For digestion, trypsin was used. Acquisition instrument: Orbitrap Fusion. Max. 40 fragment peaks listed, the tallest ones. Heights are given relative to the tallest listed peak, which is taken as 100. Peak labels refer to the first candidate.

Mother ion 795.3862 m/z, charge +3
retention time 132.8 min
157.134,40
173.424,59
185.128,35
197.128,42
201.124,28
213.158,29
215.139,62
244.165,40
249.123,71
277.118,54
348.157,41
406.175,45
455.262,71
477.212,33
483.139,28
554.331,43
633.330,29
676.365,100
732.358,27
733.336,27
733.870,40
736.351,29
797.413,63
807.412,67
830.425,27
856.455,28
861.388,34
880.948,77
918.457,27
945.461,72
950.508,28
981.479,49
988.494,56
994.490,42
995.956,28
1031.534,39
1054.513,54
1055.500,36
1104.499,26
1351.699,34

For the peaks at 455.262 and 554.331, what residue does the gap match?
A gap of 99.069 fits valine (V), residue mass 99.068.

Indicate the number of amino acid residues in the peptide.
21 residues long.

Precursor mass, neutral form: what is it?
The m/z less the proton mass (1.00728), all multiplied by 3, is 2383.137 Da.

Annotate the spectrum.
y2 +PK = 244.165, y4 +PN = 455.262, y5 +V = 554.331, y8 +GAD = 797.413, y13 = 1351.699, y13²⁺ = 676.365, y14²⁺ +D = 733.870, y15²⁺ +F = 807.412, y16²⁺ +F = 880.948, y17²⁺ +E = 945.461, y19²⁺ +FA = 1054.513, b2 +EF = 277.118, b3-H2O = 406.175, b4-H2O = 477.212, a2 = 249.123, VP internal = 197.128, FAE internal = 348.157

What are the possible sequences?
1. EFFAEFFDPTDKLGADVPNPK 99%

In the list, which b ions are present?
b2.